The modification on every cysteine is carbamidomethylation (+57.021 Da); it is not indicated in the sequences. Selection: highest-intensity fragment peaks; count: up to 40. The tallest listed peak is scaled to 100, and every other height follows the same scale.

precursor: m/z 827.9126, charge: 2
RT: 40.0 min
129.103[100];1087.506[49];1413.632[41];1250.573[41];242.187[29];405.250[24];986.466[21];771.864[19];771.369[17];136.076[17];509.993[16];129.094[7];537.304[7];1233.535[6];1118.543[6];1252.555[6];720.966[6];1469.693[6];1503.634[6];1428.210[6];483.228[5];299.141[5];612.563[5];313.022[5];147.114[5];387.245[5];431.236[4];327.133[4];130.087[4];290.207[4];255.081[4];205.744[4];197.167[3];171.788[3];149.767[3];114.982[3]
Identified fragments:
- 147.114: y1
- 537.304: y4
- 986.466: y8
- 1087.506: y9
- 1250.573: y10
- 1413.632: y11
- 771.369: y12^2
- 242.187: b2
- 405.250: b3
- 129.103: y1-18
- 130.087: y1-17
- 1233.535: y10-17
- 299.141: int(YY-28)
- 327.133: int(YY)
- 136.076: imm Y
- 771.864: y12^2 13C
Assignment: LKYYTGNYDQYVK (secure, 99%)
PTMs: none | Formula: C78H111N17O23 | Calculated mass: 1653.8039 Da | Explained intensity: 79% | Cleavages seen: 7 of 12 | Order not shown by the fragments: G6-D9, Q10-V12

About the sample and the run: The biological source of the sample is Homo sapiens. The protease used was trypsin. MS2 fragmentation method: HCD.